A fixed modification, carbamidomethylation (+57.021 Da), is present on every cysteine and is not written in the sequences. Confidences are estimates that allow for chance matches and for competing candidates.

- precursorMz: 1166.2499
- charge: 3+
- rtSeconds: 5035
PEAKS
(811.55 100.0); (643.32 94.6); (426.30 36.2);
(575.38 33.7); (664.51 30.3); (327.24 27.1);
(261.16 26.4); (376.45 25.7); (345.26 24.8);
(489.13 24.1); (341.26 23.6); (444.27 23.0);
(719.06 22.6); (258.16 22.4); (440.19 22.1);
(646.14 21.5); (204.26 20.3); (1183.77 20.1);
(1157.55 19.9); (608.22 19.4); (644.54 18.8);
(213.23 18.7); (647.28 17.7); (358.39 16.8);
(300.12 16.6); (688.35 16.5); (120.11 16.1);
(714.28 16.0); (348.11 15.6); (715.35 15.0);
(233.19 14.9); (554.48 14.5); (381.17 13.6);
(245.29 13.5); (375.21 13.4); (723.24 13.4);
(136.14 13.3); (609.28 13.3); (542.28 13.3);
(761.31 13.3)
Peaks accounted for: 204.26 (y2), 643.32 (y6), 811.55 (y8), 1183.77 (y11), 664.51 (b6), 761.31 (b7), 1157.55 (b20++), 258.16 (a3), 120.11 (Imm-F), 136.14 (Imm-Y)
What it could be:
* LGDNTYPFLLTFPDYLPCSVMLQPAPQDVGK, tentative, 60%

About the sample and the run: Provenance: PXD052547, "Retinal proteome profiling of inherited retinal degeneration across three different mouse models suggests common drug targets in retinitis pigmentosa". The sample material stems from Mus musculus. Protease for the digest: trypsin. Note that the data were acquired on Orbitrap Fusion Lumos with HCD fragmentation. Fragment masses are of low resolution, good to about 0.5 m/z.